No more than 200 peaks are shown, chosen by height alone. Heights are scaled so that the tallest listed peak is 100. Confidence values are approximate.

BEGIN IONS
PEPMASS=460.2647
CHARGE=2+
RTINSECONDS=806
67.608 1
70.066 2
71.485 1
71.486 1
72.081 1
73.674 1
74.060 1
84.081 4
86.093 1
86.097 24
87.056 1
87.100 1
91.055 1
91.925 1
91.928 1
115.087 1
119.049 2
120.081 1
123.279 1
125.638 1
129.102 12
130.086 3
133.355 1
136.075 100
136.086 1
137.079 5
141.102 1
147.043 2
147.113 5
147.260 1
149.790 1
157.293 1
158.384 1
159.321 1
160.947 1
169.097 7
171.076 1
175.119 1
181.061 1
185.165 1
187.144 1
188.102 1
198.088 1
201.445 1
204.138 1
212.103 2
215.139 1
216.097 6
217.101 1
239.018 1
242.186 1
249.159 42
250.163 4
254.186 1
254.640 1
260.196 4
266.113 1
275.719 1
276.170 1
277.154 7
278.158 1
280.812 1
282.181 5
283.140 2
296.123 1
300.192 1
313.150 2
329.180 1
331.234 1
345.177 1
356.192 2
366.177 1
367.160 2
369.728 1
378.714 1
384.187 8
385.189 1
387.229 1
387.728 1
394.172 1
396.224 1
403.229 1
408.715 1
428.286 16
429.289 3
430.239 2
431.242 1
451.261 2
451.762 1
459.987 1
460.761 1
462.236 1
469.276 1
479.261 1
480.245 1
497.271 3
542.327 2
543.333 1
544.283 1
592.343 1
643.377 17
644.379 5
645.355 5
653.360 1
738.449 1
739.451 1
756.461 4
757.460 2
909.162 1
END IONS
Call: YLTNPAIK [secure, 99%]
Chemical formula: C43H70N10O12 | Error: -2.8 ppm | Intensity explained: 87% | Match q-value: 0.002 | Protein: Fe-S oxidoreductase (COPRO5265_1239, B5Y9U8) | Organism: Coprothermobacter proteolyticus | Precursor neutral mass: 918.515 Da | Residues whose order the peaks leave open: none
Ions assigned: 147.113 is y1 +K, 260.196 is y2 +I, 331.234 is y3 +A, 428.286 is y4 +P, 542.327 is y5 +N, 643.377 is y6 +T, 756.461 is y7 +L, 277.154 is b2 +YL, 129.102 is y1-H2O, 130.086 is y1-NH3, 242.186 is y2-H2O, 738.449 is y7-H2O, 369.728 is y7-H2O 2+, 249.159 is a2, 451.261 is parent-H2O 2+, 141.102 is int. PA-CO, 169.097 is int. PA, 187.144 is int. LT-CO, 188.102 is int. TN-CO, 198.088 is int. TN-H2O, 212.103 is int. NP, 215.139 is int. LT, 216.097 is int. TN, 282.181 is int. PAI, 283.140 is int. NPA, 313.150 is int. TNP, 329.180 is int. LTN, 384.187 is int. TNPA, 396.224 is int. NPAI, 70.066 is immonium P, 74.060 is immonium T, 84.081 is immonium K-NH3, 86.097 is immonium L/I, 87.056 is immonium N, 136.075 is immonium Y, 87.100 is immonium L/I M+1, 137.079 is immonium Y M+1, 217.101 is int. TN M+1, 250.163 is a2 M+1, 278.158 is b2 M+1, 385.189 is int. TNPA M+1, 429.289 is y4 M+1, 451.762 is parent-H2O 2+ M+1, 543.333 is y5 M+1, 644.379 is y6 M+1, 739.451 is y7-H2O M+1, 757.460 is y7 M+1

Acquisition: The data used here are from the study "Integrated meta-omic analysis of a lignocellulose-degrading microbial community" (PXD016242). Recorded for this sample: organism: SEM1b microbial consortium (Ruminiclostridium thermocellum, Coprothermobacter proteolyticus, Methanothermobacter thermautotrophicus and others); material: cells from culture; medium: spruce cellulose medium; time: 18 h. Digestion protease: trypsin. The instrument in this experiment was Q Exactive; ions were fragmented by HCD.